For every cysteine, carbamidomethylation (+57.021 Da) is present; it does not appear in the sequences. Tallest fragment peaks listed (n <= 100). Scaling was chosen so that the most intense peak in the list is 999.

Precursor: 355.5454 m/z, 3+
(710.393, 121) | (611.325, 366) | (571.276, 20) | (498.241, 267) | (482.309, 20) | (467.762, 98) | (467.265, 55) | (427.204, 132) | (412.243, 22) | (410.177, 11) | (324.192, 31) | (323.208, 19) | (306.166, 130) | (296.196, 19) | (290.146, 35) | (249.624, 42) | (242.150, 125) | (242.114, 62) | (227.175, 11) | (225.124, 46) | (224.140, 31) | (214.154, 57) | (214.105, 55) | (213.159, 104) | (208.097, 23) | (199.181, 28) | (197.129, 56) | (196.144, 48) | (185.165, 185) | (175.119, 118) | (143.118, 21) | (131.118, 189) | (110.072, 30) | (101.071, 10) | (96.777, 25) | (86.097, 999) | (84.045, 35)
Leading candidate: LQLVLAHDR [very high]
Modified residues: none; Chemical formula: C47H81N15O13; Calculated mass: 1063.6138 Da; Precursor error: +0.5 ppm; Share of listed intensity explained: 84%; Bonds covered: 7 of 8; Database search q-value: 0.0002; Precursor neutral mass: 1063.614 Da; Order not fixed by the main ion series: L1-Q2
Fragment annotation: {"84.045": "imm. Q-NH3", "86.097": "imm. L/I", "101.071": "imm. Q", "110.072": "imm. H", "175.119": "y1", "185.165": "int LV-CO", "213.159": "int LV", "214.105": "y3(2+)", "214.154": "a2", "224.140": "b2-H2O", "225.124": "b2-NH3", "242.150": "b2", "249.624": "y4(2+)", "290.146": "y2", "306.166": "y5(2+)", "410.177": "y3-NH3", "412.243": "y7(2+)", "427.204": "y3", "467.265": "y8-H2O(2+)", "467.762": "y8-NH3(2+)", "498.241": "y4", "611.325": "y5", "710.393": "y6"}

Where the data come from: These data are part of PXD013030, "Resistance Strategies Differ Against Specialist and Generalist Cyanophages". Sample details: organism: Synechococcus; treatment: cyanophage infection. Protein cleavage by trypsin. Instrument = Q Exactive; fragmentation = HCD.